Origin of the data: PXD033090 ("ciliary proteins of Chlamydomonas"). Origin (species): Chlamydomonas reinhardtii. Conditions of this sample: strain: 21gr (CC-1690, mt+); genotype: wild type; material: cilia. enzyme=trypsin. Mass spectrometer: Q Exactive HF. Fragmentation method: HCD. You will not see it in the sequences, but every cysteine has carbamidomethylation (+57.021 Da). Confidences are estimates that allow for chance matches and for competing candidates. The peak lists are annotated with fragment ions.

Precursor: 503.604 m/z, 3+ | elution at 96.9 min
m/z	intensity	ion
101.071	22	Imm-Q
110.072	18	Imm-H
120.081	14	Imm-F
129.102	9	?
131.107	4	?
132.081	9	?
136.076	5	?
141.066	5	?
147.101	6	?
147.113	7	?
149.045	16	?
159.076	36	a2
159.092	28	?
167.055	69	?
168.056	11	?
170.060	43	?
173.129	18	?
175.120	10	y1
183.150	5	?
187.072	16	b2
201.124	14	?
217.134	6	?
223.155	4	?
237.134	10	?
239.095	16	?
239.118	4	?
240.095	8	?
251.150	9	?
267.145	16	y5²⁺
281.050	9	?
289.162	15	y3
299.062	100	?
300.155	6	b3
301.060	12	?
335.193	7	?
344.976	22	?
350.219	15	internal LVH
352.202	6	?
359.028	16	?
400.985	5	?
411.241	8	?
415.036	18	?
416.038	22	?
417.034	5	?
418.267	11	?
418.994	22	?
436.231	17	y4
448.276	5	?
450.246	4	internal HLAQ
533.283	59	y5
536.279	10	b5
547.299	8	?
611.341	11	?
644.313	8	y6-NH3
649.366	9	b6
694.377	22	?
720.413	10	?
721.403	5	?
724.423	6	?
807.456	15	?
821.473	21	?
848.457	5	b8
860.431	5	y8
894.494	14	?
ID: DALVHLAQQPFGGR
Certainty: 99%
Mods: none
Share of listed intensity explained: 29%
Bond coverage: 9 of 13
Protein match: adenylate kinase (CHLRE_06g249900v5, A8HYW3)
Position in protein: 84-97
Measured neutral mass: 1507.790 Da
Order not fixed by the main ion series: D1-A2, V4-H5, A7-Q8